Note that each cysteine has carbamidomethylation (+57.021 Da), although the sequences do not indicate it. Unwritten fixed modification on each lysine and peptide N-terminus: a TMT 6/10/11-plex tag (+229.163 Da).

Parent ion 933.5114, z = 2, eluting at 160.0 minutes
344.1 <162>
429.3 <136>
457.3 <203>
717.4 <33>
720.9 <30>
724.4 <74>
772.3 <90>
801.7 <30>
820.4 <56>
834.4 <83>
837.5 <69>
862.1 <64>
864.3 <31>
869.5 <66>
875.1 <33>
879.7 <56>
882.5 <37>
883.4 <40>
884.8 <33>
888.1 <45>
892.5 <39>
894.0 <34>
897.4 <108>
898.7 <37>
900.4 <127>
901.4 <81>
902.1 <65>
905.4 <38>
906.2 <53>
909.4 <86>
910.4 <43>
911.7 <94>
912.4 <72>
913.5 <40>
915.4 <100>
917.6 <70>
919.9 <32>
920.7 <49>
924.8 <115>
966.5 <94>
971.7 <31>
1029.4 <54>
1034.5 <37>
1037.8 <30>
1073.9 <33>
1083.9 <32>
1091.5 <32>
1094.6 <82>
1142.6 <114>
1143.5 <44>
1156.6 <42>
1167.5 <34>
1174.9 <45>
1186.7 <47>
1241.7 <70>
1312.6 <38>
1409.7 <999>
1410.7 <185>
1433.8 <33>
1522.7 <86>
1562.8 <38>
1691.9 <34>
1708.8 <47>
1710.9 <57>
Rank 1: NIPAVIEQPLEEER (about even); else NIPAVLEQPLEEER (about even)
Observed mass: 1865.008 Da
Explained peaks (best match):
b1	344.1
a2	429.3
b2	457.3
b5	724.4
y6	772.3
b6-NH3	820.4
b6	837.5
y7-H2O	882.5
y7-NH3	883.4
y7	900.4
y7 isotope	901.4
p-H2O(2+)	924.8
b7	966.5
y8	1029.4
b8	1094.6
y9	1142.6
y9 isotope	1143.5
y10	1241.7
y11	1312.6
y12	1409.7
y12 isotope	1410.7
b11	1433.8
y13	1522.7
b12	1562.8
b13	1691.9

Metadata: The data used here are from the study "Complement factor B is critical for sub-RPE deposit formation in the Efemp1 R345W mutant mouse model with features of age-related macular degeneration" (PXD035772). Sampled organism(s): Mus musculus. Proteins were digested with trypsin. Tandem mass spectra were obtained on Orbitrap Fusion Lumos by means of CID fragmentation. Expect fragment mass errors of up to 0.5 m/z.